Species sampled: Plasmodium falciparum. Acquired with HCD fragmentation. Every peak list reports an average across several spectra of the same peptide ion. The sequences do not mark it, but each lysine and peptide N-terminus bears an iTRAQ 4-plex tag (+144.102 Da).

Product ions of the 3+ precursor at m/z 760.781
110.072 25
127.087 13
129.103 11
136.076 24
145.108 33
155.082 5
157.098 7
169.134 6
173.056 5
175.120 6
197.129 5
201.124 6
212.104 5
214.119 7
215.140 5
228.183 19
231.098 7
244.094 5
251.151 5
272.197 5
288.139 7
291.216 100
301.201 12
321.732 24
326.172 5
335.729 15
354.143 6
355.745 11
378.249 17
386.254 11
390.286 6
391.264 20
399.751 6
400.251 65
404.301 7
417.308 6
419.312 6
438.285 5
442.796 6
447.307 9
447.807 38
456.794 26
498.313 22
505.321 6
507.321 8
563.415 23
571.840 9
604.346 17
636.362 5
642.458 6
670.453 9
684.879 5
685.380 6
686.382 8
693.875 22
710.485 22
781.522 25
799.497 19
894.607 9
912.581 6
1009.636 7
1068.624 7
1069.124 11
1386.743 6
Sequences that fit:
- KGPVELTEEDIAFKK (high)
Formula: C93[13C]12H174N22[15N]4O29
Theoretical neutral mass: 2279.3224 Da
Backbone bonds with an ion: 12 of 14
Residues the ladder does not order: G2-V4
What each peak is: 127.087 -> GP-CO internal, 145.108 -> whole tag, 155.082 -> GP internal, 169.134 -> PV-CO internal, 197.129 -> PV internal, 215.140 -> LT internal, 231.098 -> TE internal, 291.216 -> y1, 326.172 -> PVE internal, 335.729 -> b4 2+, 355.745 -> y3 2+, 391.264 -> y4 2+, 400.251 -> b5 2+, 417.308 -> b1, 447.807 -> y5 2+, 456.794 -> b6 2+, 498.313 -> b7-H2O 2+, 505.321 -> y6 2+, 507.321 -> b7 2+, 563.415 -> y2, 571.840 -> b8 2+, 636.362 -> b9 2+, 642.458 -> a4, 670.453 -> b4, 693.875 -> b10 2+, 710.485 -> y3, 781.522 -> y4, 799.497 -> b5, 894.607 -> y5, 912.581 -> b6, 1009.636 -> y6, 1386.743 -> b10